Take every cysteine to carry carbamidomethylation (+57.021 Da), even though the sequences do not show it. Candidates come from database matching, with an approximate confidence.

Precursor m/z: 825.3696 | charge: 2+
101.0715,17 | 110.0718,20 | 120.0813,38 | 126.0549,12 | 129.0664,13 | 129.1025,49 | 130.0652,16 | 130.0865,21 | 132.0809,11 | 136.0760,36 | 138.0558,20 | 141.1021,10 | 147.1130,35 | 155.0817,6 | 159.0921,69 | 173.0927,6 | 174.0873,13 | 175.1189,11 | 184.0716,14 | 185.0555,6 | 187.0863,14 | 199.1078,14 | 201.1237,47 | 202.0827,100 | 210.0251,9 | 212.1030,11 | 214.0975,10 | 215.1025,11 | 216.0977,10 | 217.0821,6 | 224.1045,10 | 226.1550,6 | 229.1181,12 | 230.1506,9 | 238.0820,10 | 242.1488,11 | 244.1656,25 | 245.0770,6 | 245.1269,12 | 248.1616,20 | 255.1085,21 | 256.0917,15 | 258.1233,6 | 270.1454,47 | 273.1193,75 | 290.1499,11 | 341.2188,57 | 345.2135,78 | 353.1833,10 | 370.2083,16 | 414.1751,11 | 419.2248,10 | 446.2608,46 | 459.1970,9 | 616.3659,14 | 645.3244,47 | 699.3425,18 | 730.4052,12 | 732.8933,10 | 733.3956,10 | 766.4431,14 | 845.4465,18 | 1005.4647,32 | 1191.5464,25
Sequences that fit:
  NSAWWCDNGITPTK, 0.99
Modified residues: only the fixed ones | Molecular formula: C72H104N20O23S | Monoisotopic mass: 1648.7304 Da | Precursor error: -3.5 ppm | Neutral mass: 1648.725 Da | Order taken from the database: N1-S2, C6-D7, G9-I10
Ions assigned: [(147.1130, "y1"), (248.1616, "y2"), (345.2135, "y3"), (446.2608, "y4"), (616.3659, "y6"), (730.4052, "y7"), (1005.4647, "y9"), (1191.5464, "y10"), (202.0827, "b2"), (273.1193, "b3"), (459.1970, "b4"), (129.1025, "y1-H2O"), (130.0865, "y1-NH3"), (230.1506, "y2-H2O"), (184.0716, "b2-H2O"), (185.0555, "b2-NH3"), (255.1085, "b3-H2O"), (256.0917, "b3-NH3"), (174.0873, "a2"), (245.1269, "a3"), (199.1078, "internal-TP"), (258.1233, "internal-AW"), (159.0921, "Imm-W")]

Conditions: The biological material was derived from Homo sapiens. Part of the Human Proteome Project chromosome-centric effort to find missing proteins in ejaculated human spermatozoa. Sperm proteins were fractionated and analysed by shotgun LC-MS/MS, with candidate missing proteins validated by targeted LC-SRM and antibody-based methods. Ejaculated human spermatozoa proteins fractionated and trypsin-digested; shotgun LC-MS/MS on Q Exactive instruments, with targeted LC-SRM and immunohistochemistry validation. Sample conditions: material: ejaculated spermatozoa. How were the ions fragmented? By HCD.